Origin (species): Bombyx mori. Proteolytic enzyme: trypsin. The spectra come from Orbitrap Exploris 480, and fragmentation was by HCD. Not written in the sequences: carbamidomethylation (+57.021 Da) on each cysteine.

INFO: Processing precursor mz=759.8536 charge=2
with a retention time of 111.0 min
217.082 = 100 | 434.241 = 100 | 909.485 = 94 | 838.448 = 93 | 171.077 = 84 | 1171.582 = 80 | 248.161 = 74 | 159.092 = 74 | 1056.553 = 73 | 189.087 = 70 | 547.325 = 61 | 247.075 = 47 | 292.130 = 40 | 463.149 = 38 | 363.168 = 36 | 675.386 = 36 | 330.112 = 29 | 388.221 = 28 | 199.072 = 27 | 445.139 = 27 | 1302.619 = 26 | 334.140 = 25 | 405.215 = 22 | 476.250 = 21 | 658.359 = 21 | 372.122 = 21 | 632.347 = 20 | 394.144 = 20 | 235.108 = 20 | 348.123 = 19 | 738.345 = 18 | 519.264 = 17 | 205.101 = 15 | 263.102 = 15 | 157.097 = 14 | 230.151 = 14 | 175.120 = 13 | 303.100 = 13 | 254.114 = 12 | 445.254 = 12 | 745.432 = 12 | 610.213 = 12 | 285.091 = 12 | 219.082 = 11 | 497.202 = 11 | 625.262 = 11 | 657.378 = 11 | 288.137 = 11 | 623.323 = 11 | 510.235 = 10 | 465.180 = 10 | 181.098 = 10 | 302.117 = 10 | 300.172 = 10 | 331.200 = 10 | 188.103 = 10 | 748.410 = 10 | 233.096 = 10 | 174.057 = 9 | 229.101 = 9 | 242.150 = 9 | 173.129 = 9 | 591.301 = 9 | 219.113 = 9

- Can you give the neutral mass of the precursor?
  The value is 1517.693 Da, the product of (m/z − 1.00728) and 2.

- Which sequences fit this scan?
  N[+0.9840]TMDFAYQLWTK (prob. 98%)

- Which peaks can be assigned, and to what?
  248.161 y2, 434.241 y3, 547.325 y4, 675.386 y5, 838.448 y6, 909.485 y7, 1056.553 y8, 1171.582 y9, 1302.619 y10, 217.082 b2, 348.123 b3, 463.149 b4, 610.213 b5, 230.151 y2-H2O, 657.378 y5-H2O, 658.359 y5-NH3, 199.072 b2-H2O, 330.112 b3-H2O, 445.139 b4-H2O, 189.087 a2, 205.101 internal TM-CO, 219.082 internal MD-CO, 219.113 internal FA, 233.096 internal TM, 235.108 internal AY, 242.150 internal QL, 247.075 internal MD, 263.102 internal DF, 288.137 internal WT, 292.130 internal YQ, 300.172 internal LW, 334.140 internal DFA, 363.168 internal AYQ, 394.144 internal MDF, 405.215 internal YQL, 465.180 internal MDFA, 476.250 internal AYQL, 497.202 internal DFAY, 510.235 internal FAYQ, 159.092 immonium W

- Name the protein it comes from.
  Low molecular mass lipoprotein PBMHP-6 (P09334), residues 75 to 86 (other genes whose proteins hold it: 2).

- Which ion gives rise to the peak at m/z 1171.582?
  m/z 1171.582 represents y9, namely the last 9 residues (DFAYQLWTK), charge 1+.

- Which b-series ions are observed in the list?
  b2, b3, b4 and b5.

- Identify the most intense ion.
  m/z 217.082, ion b2, the first 2 residues (NT), charge 1+.